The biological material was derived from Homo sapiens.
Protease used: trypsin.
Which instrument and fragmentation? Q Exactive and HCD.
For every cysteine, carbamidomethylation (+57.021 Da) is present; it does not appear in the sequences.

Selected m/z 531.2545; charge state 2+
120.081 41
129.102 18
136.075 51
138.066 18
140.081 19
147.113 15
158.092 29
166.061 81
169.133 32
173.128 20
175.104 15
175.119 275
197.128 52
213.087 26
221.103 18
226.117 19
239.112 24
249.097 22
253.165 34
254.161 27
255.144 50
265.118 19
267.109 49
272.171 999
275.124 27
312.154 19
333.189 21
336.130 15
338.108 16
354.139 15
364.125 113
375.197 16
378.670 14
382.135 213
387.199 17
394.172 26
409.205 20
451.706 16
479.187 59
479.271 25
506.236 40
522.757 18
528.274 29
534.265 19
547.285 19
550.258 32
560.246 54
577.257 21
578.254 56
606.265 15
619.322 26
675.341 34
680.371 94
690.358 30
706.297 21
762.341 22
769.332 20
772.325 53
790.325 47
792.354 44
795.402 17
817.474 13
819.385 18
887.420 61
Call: HT[Formyl]DPVPDPR, toss-up / [Formyl]-HTDPVPDPR, toss-up
The doubt is over which residue is modified.
Source protein: Sarcoplasmic/endoplasmic reticulum calcium ATPase 2 (ATP2A2, P16615)
Ions assigned under the best match: [(175.12, "y1"), (272.17, "y2"), (387.20, "y3"), (680.37, "y6"), (795.40, "y7"), (267.11, "b2"), (382.14, "b3"), (479.19, "b4"), (578.25, "b5"), (790.33, "b7"), (158.09, "y1-NH3"), (254.16, "y2-H2O"), (255.14, "y2-NH3"), (249.10, "b2-H2O"), (364.13, "b3-H2O"), (560.25, "b5-H2O"), (772.33, "b7-H2O"), (239.11, "a2"), (354.14, "a3"), (550.26, "a5"), (762.34, "a7"), (169.13, "internal-PV-CO"), (197.13, "internal-PV"), (213.09, "internal-DP"), (312.15, "internal-DPV"), (409.21, "internal-DPVP")]